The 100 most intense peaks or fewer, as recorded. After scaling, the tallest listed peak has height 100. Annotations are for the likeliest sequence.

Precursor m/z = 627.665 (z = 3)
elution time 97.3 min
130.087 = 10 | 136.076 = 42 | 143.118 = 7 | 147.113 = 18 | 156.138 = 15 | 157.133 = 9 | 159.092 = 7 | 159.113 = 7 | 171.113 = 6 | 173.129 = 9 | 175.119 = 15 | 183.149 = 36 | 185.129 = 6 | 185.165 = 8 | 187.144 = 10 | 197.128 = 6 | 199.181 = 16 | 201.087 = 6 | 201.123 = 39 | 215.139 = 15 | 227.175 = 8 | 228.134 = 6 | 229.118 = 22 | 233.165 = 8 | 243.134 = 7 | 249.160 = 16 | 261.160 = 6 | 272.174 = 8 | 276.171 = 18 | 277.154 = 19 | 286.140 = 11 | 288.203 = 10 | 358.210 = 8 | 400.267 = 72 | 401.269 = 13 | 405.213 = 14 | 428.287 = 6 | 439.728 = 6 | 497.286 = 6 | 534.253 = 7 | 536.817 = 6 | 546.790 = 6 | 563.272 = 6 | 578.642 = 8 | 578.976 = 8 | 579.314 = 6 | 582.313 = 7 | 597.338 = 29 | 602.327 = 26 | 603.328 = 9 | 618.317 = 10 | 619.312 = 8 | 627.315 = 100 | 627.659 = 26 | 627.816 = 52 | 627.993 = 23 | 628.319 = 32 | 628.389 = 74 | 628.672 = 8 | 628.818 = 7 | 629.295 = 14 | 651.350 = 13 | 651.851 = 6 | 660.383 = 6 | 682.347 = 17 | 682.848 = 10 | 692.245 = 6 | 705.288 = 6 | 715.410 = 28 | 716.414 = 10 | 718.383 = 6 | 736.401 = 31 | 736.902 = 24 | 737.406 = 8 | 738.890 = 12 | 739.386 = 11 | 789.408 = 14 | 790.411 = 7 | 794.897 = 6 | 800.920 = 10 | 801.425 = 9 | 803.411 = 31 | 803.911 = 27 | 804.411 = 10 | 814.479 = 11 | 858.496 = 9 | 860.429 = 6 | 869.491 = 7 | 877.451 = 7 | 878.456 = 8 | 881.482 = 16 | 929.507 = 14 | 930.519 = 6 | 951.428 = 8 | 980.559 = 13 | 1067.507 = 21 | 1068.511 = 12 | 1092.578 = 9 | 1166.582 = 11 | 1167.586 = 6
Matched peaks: [(147.113, "y1 +K"), (400.267, "y3 +PR"), (602.327, "y5 +SD"), (715.410, "y6 +L"), (358.210, "y6(2+)"), (814.479, "y7 +V"), (929.507, "y8 +D"), (1092.578, "y9 +Y"), (546.790, "y9(2+)"), (582.313, "y10(2+) +A"), (682.347, "y12(2+) +AE"), (738.890, "y13(2+) +I"), (803.411, "y14(2+) +E"), (578.642, "y15(3+) +K"), (276.171, "b2 +FK"), (405.213, "b3 +E"), (718.383, "b6 +IAE"), (789.408, "b7 +A"), (1067.507, "b9 +YD"), (534.253, "b9(2+)"), (1166.582, "b10 +V"), (130.087, "y1-NH3"), (497.286, "y4-H2O"), (794.897, "y14-NH3(2+)"), (136.076, "imm. Y"), (401.269, "y3 M+1"), (578.976, "y15(3+) M+1"), (579.314, "y15(3+) M+2"), (603.328, "y5 M+1"), (682.848, "y12(2+) M+1"), (716.414, "y6 M+1"), (739.386, "y13(2+) M+1"), (790.411, "b7 M+1"), (803.911, "y14(2+) M+1"), (804.411, "y14(2+) M+2"), (930.519, "y8 M+1"), (1068.511, "b9 M+1"), (1167.586, "b10 M+1")]
Rank 1: FKEIAEAYDVLSDPRK
Reliability: 99%
PTMs: none; Elemental formula: C85H133N21O27; Share of listed intensity explained: 37%; Bonds covered: 12 of 15; From protein: DnaJ homolog subfamily B member 1 (DNAJB1, P25685); Order not fixed by the main ion series: A5-E6, S12-D13, P14-R15

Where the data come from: The sample was sourced from Homo sapiens. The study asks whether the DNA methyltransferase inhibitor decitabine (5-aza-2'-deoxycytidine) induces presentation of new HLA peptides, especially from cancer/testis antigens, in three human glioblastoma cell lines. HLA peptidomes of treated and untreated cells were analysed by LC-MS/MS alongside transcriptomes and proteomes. Recorded for this sample: material: glioblastoma cell line cells. Tandem mass spectra were obtained by HCD.